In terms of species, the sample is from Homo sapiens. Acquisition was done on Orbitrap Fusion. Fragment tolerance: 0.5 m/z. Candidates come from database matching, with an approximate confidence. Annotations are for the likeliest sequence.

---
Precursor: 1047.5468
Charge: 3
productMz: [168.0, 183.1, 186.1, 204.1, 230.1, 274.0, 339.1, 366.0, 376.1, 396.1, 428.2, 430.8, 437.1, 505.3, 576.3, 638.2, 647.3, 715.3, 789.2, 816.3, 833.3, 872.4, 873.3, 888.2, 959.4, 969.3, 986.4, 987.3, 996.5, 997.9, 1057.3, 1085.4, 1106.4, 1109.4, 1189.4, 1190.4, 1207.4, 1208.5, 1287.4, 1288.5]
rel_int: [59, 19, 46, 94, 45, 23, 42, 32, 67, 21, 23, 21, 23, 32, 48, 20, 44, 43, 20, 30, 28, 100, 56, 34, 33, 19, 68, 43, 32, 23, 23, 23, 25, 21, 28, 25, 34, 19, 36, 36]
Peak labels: no ion series assigned
Call: no peptide assigned